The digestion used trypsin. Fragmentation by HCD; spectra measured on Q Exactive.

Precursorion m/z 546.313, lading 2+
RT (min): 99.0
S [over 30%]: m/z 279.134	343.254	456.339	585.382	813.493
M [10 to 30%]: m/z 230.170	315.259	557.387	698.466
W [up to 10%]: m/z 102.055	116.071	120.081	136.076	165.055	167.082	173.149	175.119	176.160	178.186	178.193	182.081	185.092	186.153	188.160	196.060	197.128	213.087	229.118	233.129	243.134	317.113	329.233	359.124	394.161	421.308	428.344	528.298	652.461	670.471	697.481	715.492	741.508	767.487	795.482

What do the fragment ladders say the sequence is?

The precursor at m/z 546.313, charge 2+, has a neutral mass of 1090.611 Da.

Start at 19.018 (water plus a proton) and follow the y series from the C-terminus:
y1 182.081: +163.063 = Y
y2 279.134: +97.053 = P
y3 394.161: +115.027 = D
Delta mass, final y ion to intact peptide (MH+): 697.46 = an open gap

b series | from N-terminus | start H+ (1.007):
b1 343.254: +342.247 = L/I with the terminal +229.16
b2 456.339: +113.085 = L/I
b3 585.382: +129.043 = E
b4 698.466: +113.084 = L/I
b5 813.493: +115.027 = D
What remains between the final b ion and the whole peptide (MH+, less water)? 260.12 = a gap (could be L/I + M(+15.99), or P + Y, in either order)

The match is [+229.1629]-LLEIDPY (calculated mass 1090.611 Da). Caveat: nothing in these steps tells L from I.

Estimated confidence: 0.99
Assigned peaks: y2 279.134 | b3 585.382 | b5 813.493 | b1 343.254 | b2 456.339 | cleaved tag 230.170 | a1 315.259 | b4 698.466 | a3 557.387 | internal DP-CO 185.092 | a4 670.471 | a2 428.344 | y1 182.081 | Imm-Y 136.076 | internal DP 213.087 | y3 394.161 | b5-H2O 795.482 | internal ID 229.118 | internal LE 243.134 | Imm-E 102.055